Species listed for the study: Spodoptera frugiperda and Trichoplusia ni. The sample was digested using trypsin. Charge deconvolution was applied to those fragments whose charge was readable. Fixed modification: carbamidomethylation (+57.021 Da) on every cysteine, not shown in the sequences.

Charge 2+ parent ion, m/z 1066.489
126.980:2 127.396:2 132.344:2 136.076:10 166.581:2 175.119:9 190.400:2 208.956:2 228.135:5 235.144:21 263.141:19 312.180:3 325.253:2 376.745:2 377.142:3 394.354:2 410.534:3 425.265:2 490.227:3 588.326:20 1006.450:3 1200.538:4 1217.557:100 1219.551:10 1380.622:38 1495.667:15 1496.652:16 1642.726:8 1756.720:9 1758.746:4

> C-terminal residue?
Arginine, R.

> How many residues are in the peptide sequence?
17 residues long.

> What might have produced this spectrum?
YVINFDYPNSSEDYIHR - very strong

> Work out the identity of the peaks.
175.119 y(1) +R, 312.180 y(2) +H, 425.265 y(3) +I, 588.326 y(4) +Y, 1006.450 y(8), 1217.557 y(10) +PN, 1380.622 y(11) +Y, 1495.667 y(12) +D, 1642.726 y(13) +F, 263.141 b(2) +YV, 1200.538 y(10)-NH3, 235.144 a(2), 228.135 IN internal, 136.076 imm(Y)

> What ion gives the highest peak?
The peak at m/z 1217.557 is y(10): the last 10 residues (PNSSEDYIHR), charge 1+.

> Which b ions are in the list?
b2.

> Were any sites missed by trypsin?
No, none.

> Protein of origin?
RNA helicase (SFRICE_022835, A0A2H1WYV6, Spodoptera frugiperda), residues 449 to 465; the same sequence is also encoded elsewhere (other genes: 2).